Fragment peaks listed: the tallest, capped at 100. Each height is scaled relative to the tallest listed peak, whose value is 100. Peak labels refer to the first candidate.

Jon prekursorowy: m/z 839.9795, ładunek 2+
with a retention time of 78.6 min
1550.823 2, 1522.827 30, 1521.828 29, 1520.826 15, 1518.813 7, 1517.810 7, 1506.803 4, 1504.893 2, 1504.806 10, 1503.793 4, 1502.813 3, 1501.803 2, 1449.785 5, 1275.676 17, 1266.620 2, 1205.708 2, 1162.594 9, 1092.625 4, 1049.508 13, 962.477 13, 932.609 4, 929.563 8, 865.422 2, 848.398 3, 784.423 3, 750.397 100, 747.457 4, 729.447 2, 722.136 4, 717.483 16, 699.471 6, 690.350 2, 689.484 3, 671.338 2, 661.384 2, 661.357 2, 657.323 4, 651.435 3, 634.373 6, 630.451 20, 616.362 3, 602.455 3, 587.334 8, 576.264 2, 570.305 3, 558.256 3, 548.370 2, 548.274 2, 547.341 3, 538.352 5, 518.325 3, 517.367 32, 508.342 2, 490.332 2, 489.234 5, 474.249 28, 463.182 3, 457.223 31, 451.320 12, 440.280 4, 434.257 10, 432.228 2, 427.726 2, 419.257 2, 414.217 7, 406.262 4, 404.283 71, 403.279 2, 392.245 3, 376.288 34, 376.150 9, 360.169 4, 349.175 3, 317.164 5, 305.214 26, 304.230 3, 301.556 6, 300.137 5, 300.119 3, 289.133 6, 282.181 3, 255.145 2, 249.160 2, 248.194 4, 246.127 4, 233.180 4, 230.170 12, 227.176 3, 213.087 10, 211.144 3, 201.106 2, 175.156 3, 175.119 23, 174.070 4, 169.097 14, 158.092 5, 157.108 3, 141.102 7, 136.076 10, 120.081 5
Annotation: y1 +R 175.119 | y4 +PAM 474.249 | y5 +L 587.334 | y6 +Y 750.397 | y7 +D 865.422 | y8 +P 962.477 | y9 +S 1049.508 | y10 +L 1162.594 | y11 +L 1275.676 | b1 +(tmtpro)-V 404.283 | b2 +L 517.367 | b3 +L 630.451 | b4 +S 717.483 | b6 +PD 929.563 | b7 +Y 1092.625 | b8 +L 1205.708 | y1-H2O 157.108 | y1-NH3 158.092 | y2-NH3 289.133 | y3-NH3 360.169 | y4-NH3 457.223 | y5-NH3 570.305 | y7-NH3 848.398 | b4-H2O 699.471 | a1 376.288 | a3 602.455 | a4 689.484 | internal PA-CO 141.102 | internal PA 169.097 | internal LP 211.144 | internal PD 213.087 | internal LL 227.176 | internal LPA 282.181 | internal SPD 300.119 | internal PAM 300.137 | internal PDY 376.150 | internal SPDY 463.182 | internal PDYL 489.234 | internal PDYLPA 657.323 | Y immonium 136.076 | whole tag 305.214
Best hit: (tmtpro)-VLLSPDYLPAMR - confident, 99%
Modified residues: a TMTpro tag on the N-terminus
Theoretical neutral mass: 1677.9449 Da
Explained intensity: 66%
Cleavages seen: 9 of 11
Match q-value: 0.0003
Measured neutral mass: 1677.944 Da

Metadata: The sample derives from Rattus norvegicus. Conditions of this sample: material: whole brain. Digestion was done with trypsin. The fragmentation method was HCD, and the measurements were made on Orbitrap Fusion.